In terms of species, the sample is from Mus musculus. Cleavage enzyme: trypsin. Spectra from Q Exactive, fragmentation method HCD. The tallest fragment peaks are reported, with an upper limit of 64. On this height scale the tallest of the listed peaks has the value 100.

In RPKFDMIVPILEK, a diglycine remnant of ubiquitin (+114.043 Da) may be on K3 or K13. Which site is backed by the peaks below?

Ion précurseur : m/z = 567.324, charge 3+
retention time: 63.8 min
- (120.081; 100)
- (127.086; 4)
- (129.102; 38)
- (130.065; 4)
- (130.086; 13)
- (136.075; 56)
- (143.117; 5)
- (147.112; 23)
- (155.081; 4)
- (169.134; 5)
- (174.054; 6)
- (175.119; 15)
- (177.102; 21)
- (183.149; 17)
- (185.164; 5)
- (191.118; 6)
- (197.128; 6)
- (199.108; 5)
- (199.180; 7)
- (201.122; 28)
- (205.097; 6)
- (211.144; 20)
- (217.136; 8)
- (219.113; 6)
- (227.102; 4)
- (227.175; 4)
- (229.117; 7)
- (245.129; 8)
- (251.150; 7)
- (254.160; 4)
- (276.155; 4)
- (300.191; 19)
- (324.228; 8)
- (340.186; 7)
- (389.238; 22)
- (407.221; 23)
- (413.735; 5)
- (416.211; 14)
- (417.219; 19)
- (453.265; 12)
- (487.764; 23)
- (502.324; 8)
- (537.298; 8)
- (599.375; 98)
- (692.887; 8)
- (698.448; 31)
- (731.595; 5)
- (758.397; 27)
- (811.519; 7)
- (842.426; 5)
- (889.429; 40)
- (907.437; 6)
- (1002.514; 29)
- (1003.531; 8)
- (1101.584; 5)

Localized to K3: RPK[GG]FDMIVPILEK. The ion evidence from y5 at 599.375, y6 at 698.448 and b6 at 889.429 matches a modified K3 and not a modification on K13.

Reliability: almost certain
Assigned peaks: imm. F (120.081) | y1-H2O (129.102) | y1-NH3 (130.086) | y1 (147.112) | internal-VP-CO (169.134) | internal-PI-CO (183.149) | internal-VP (197.128) | internal-IL-CO (199.180) | internal-PI (211.144) | internal-IL (227.175) | b2 (254.160) | y2 (276.155) | y5++ (300.191) | internal-PIL (324.228) | y3 (389.238) | y4 (502.324) | y5 (599.375) | y6 (698.448) | b5 (758.397) | y7 (811.519) | b6 (889.429) | b7 (1002.514) | b8 (1101.584)